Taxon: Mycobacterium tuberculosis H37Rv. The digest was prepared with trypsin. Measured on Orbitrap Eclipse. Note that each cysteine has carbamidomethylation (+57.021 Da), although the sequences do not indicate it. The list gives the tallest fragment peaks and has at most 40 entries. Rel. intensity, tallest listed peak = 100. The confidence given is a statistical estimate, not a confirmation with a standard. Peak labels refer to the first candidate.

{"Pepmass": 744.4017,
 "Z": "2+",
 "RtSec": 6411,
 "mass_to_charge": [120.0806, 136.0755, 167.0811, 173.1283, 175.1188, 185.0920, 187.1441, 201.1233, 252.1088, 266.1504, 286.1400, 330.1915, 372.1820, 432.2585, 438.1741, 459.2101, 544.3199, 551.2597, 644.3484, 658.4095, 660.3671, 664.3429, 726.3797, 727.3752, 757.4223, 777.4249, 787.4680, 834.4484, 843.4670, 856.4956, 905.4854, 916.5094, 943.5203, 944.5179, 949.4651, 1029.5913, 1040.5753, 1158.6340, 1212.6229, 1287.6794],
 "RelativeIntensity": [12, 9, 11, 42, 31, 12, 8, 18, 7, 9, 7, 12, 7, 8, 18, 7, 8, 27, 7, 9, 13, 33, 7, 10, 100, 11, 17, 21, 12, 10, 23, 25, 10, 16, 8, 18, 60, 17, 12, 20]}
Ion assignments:
m/z 173.1283: a2
m/z 175.1188: y1
m/z 201.1233: b2
m/z 432.2585: y3
m/z 459.2101: b4
m/z 644.3484: y10++
m/z 787.4680: y6
m/z 916.5094: y7
m/z 1029.5913: y8
m/z 1158.6340: y9
m/z 1287.6794: y10
Best hit: SIEELEELLKER
Probability: 99%
Formula: C64H110N16O24
Precursor mass error: +0.6 ppm
Bond coverage: 7 of 11
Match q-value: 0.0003
Organism: Mycobacterium tuberculosis
Probable second peptide in the scan: NHDAILLGAIGDPSVPSGVLER (3+), giving b2 252.1088, b4 438.1741, b5 551.2597, y6 660.3671, b6 664.3429, y7 757.4223, b7 777.4249, b8 834.4484, b9 905.4854, y9 943.5203, y10 1040.5753, y12 1212.6229